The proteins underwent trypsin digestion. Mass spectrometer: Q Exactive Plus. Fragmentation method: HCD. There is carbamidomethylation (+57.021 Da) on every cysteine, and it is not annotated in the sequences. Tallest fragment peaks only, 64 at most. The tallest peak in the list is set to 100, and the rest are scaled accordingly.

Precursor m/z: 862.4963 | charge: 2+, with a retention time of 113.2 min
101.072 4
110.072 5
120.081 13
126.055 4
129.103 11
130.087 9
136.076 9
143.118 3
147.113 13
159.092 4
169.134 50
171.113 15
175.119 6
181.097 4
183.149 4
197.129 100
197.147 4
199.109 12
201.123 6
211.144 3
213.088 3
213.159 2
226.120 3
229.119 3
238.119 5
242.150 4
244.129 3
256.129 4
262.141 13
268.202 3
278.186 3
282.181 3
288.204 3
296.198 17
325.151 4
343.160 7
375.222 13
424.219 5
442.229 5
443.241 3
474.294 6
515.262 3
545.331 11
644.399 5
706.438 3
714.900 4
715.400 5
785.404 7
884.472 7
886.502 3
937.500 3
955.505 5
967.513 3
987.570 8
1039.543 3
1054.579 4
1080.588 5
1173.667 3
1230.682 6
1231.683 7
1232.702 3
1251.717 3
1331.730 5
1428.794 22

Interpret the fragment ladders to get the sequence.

The precursor ion at m/z 862.4963 carries charge 2+, so its neutral mass is 1722.978 Da.

Reading the y ions from the C-terminus, with water plus a proton (19.018) as the start:
y1 147.113: +128.095 = K
y2 262.141: +115.028 = D
y3 375.222: +113.081 = L/I
y4 474.294: +99.072 = V
y5 545.331: +71.037 = A
y6 644.399: +99.068 = V
y? 987.570: +343.171 = a stretch that the mass alone does not identify
y? 1173.667: +186.097 = a gap that could be W, or S + V
y? 1230.682: +57.015 = G
y? 1331.730: +101.048 = T
y? 1428.794: +97.064 = P
Subtracting the last y ion from MH+: 295.19 = a stretch that the mass alone does not identify

The b ions, taken from the N-terminus, build up from a proton (1.007):
b2 197.129: +196.122 = a gap that could be P + V
b3 296.198: +99.069 = V
b? 967.513: +671.315 = a stretch that the mass alone does not identify
b? 1080.588: +113.075 = L/I

b 967.513 plus y 987.570 differs from the neutral mass plus two protons by 230.09 = a gap that could be E + T, or M + V

Together the steps give {196.122}VPTG{186.097}{230.09}LVAVLDK, with each open stretch written as its mass. Mass does not tell L from I, so L stands for either.

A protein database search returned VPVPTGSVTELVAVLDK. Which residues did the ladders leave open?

Gap 196.122 -> VP (196.121)
Gap 186.097 -> SV (186.100)
Gap 230.09 -> TE (230.090)
Peptide mass: 1722.977 Da (calculated).

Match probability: 99%
Fragment ions: y1 +K (147.113) | y2 +D (262.141) | y3 +L (375.222) | y4 +V (474.294) | y5 +A (545.331) | y6 +V (644.399) | y8 +EL (886.502) | y9 +T (987.570) | y11 +SV (1173.667) | y12 +G (1230.682) | y13 +T (1331.730) | y14 +P (1428.794) | y14(2+) (714.900) | b2 +VP (197.129) | b3 +V (296.198) | b10 (967.513) | b11 +L (1080.588) | y1-H2O (129.103) | y1-NH3 (130.087) | y2-H2O (244.129) | b3-H2O (278.186) | b13-H2O (1232.702) | a2 (169.134) | a3 (268.202) | VA-CO internal (143.118) | VA internal (171.113) | PT-H2O internal (181.097) | PT internal (199.109) | VT internal (201.123) | LV internal (213.159) | LD internal (229.119) | PTG-H2O internal (238.119) | PTG internal (256.129) | PTGS internal (343.160) | PTGSV internal (442.229) | y14(2+) isotope (715.400) | y12 isotope (1231.683)